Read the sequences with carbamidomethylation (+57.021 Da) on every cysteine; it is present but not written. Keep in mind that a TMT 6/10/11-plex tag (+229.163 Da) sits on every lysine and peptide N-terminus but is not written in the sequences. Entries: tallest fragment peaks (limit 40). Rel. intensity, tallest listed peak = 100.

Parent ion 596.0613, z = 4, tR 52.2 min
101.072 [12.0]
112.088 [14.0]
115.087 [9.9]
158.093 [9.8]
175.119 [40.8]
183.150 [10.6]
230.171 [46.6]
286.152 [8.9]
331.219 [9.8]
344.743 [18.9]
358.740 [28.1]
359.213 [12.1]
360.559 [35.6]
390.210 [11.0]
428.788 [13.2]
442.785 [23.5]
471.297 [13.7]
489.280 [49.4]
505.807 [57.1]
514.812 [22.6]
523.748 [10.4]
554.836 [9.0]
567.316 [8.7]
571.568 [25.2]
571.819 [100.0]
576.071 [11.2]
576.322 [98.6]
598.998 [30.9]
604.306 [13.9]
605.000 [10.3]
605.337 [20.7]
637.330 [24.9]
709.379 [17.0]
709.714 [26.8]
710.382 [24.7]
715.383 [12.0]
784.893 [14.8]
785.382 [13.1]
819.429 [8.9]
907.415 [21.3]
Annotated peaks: b6-H3PO4 2+ at 505.807, y4 at 489.280, whole tag at 230.171, y1 at 175.119, b2 2+ at 358.740, precursor-H3PO4 4+ at 571.568, y11 2+ at 637.330, b4 2+ at 442.785, y8 at 907.415, immonium R-NH3 at 112.088, y5 at 604.306, b5 2+ at 471.297, b1 at 359.213, immonium Q at 101.072, y3 at 390.210, y9-NH3 2+ at 523.748, a1 at 331.219, y1-NH3 at 158.093, y2-NH3 at 286.152
Candidate sequences:
1. EKPAGS(ph)PIRSSEDVSQR, secure, 99%
Modifications: phosphorylation on S6 | Molecular formula: C91[13C]8H168N27[15N]2O36P | Theoretical neutral mass: 2380.2153 Da | Precursor mass error: +0.3 ppm | Explained intensity: 46% | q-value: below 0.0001 | From protein: MAP kinase-activating death domain protein (Madd, Q80U28) | Location: 1261-1277

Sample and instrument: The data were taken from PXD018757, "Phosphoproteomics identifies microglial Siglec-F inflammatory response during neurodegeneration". Sample: Mus musculus. Sample conditions: method: TMT labelled, phosphopeptide enrichment, LC-MS/MS. Protease for the digest: trypsin. Which fragmentation method? HCD.